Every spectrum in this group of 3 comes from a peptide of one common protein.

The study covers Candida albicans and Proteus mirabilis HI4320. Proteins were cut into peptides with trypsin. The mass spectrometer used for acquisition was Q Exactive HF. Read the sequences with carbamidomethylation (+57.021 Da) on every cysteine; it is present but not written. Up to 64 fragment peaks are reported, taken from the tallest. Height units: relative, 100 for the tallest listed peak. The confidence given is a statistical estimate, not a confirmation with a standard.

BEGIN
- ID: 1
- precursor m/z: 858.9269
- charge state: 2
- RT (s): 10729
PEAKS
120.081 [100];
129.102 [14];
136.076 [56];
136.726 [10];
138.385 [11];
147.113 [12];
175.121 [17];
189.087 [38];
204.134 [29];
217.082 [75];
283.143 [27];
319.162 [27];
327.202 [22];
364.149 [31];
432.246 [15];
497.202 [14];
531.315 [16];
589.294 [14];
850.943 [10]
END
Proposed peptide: SEFYADFVNLVIDGK
ID confidence: near certain
What each peak is: imm(F) = 120.081, b2+ = 217.082, imm(Y) = 136.076, a2+ = 189.087, b3+ = 364.149, y2+ = 204.134, y3+ = 319.162, internal-VNL = 327.202, y5+ = 531.315, y4+ = 432.246, y1-H2O+ = 129.102, internal-FYAD = 497.202, y1+ = 147.113

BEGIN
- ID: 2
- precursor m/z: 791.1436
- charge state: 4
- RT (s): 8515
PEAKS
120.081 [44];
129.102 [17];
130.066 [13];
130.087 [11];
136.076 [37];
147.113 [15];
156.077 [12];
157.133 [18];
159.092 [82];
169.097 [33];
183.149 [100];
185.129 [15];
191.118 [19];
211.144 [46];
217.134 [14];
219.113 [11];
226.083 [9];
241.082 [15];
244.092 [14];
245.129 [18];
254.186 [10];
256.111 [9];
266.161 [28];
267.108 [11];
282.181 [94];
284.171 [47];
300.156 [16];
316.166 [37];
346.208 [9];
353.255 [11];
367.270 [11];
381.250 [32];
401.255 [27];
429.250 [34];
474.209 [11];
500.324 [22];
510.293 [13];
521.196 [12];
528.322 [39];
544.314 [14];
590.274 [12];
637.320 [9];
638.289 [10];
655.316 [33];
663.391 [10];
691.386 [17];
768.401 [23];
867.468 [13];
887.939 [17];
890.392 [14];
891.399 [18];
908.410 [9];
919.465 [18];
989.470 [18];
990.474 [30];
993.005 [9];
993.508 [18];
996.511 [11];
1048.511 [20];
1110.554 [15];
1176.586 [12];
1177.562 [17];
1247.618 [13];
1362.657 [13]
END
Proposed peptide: FPAIVYGGNEEPIAIDLDHNEVINQEHK
ID confidence: near certain
What each peak is: internal-PAI = 282.181, y2+ = 284.171, imm(F) = 120.081, b5+ = 528.322, imm(Y) = 136.076, b3+ = 316.166, b4+ = 429.250, y5+ = 655.316, internal-PAIV = 381.250, y2-H2O+ = 266.161, a4+ = 401.255, y6+ = 768.401, a5+ = 500.324, b10+ = 1048.511, b9+ = 919.465, b2+ = 245.129, y17++ iso1 = 993.508, y15++ = 887.939, b6+ = 691.386, y1-H2O+ = 129.102, b11+ = 1177.562, internal-AID = 300.156, y9+ = 1110.554, y1+ = 147.113, internal-PAIVY = 544.314, a2+ = 217.134, internal-PIAID = 510.293, y7+ = 867.468, y10+ = 1247.618, y5+++ = 219.113, y1-NH3+ = 130.087, y8+ = 996.511, a6+ = 663.391, y5-NH3+ = 638.289, y17++ = 993.005

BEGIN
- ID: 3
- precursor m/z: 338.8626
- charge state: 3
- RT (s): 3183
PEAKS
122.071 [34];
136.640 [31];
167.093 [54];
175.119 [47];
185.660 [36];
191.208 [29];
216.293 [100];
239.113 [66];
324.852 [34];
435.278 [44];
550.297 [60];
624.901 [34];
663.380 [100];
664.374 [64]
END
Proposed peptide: ITHIDFLR
ID confidence: near certain
What each peak is: y5+ = 663.380, y4+ = 550.297, y1+ = 175.119, y3+ = 435.278

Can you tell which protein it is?
Large ribosomal subunit protein bL25 (rplY, B4ET93, Proteus mirabilis).

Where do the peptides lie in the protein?
FPAIVYGGNEEPIAIDLDHNEVINQEHK (26-53), SEFYADFVNLVIDGK (54-68), ITHIDFLR (86-93).

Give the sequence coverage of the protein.
The covered part amounts to 51 of 94 residues (54%).